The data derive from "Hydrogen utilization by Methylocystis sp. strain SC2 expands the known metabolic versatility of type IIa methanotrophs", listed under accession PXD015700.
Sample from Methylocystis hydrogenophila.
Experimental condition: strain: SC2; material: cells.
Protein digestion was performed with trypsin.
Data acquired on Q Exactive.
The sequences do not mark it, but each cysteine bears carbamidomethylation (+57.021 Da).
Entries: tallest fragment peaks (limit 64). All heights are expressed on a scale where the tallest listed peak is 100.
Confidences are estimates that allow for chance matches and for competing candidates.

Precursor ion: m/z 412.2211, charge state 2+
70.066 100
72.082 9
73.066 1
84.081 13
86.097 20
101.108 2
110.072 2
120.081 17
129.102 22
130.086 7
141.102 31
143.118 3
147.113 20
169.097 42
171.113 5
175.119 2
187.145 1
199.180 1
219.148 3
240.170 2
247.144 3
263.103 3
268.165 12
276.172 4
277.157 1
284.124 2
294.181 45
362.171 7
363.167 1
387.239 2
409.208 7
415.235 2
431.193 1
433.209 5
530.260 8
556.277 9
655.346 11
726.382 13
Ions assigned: 147.113 [y1 +K], 294.181 [y2 +F], 409.208 [y3 +D], 556.277 [y4 +F], 655.346 [y5 +V], 726.382 [y6 +A], 169.097 [b2 +PA], 268.165 [b3 +V], 415.235 [b4 +F], 530.260 [b5 +D], 129.102 [y1-H2O], 130.086 [y1-NH3], 276.172 [y2-H2O], 277.157 [y2-NH3], 141.102 [a2], 240.170 [a3], 387.239 [a4], 143.118 [internal AV-CO], 171.113 [internal AV], 219.148 [internal VF-CO], 247.144 [internal VF], 263.103 [internal FD], 362.171 [internal VFD], 433.209 [internal AVFD], 70.066 [imm. P], 72.082 [imm. V], 84.081 [imm. K-NH3], 101.108 [imm. K], 120.081 [imm. F]
Rank 1: PAVFDFK [near certain]
Modified residues: none; Mass error: +0.1 ppm; Bond coverage: 6 of 6; Precursor neutral mass: 822.428 Da